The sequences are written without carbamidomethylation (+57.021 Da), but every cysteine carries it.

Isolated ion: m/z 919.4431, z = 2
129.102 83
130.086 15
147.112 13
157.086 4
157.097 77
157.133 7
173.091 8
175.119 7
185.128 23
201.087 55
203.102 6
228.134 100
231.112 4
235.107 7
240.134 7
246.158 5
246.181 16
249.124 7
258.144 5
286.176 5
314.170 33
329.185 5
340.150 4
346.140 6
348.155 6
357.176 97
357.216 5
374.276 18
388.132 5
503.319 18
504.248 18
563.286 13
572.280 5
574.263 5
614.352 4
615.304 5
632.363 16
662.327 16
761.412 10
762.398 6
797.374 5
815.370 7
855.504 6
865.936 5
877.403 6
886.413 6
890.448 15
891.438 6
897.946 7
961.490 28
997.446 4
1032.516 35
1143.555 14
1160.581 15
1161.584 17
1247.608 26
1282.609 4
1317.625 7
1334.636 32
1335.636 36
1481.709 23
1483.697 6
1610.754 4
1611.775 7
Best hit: (+43.01)-LAEFSSQAAEEEEKVK
Assignment confidence: almost certain, 99%
Modifications: carbamylation on the N-terminus
Chemical formula: C78H124N20O31
Monoisotopic mass: 1836.8741 Da
Precursor error: -1.4 ppm
Matched intensity: 79%
Bonds covered: 15 of 15
From protein: Myosin-14 (MYH14, Q7Z406)
Species: Homo sapiens
Marked peaks:
ion	m/z
a1+	129.102
y1-NH3+	130.086
y1+	147.112
b1+	157.097
internal-AE-CO	173.091
internal-AE	201.087
b2+	228.134
internal-FS	235.107
internal-EK-H2O	240.134
y2+	246.181
internal-EK	258.144
a3+	329.185
internal-AEF	348.155
b3+	357.176
y3+	374.276
y4+	503.319
b4+	504.248
y10-NH3++	572.280
y5-H2O+	614.352
y11-H2O++	615.304
y5+	632.363
y6+	761.412
y14-NH3++	797.374
b8+	877.403
y7+	890.448
y8+	961.490
y9+	1032.516
y10-NH3+	1143.555
y10+	1160.581
y10+ 13C	1161.584
y11+	1247.608
y12-NH3+	1317.625
y12+	1334.636
y12+ 13C	1335.636
y13+	1481.709
y14+	1610.754

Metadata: This sample is of Homo sapiens origin. Recorded for this sample: material: lung tissue; clinical group: lung squamous cell carcinoma tumor; method: label-free LC-MS/MS, Q Exactive, basic reversed-phase fractionation; fraction: bRPLC fraction 01. Protease for the digest: trypsin. Precursor fragmentation: HCD.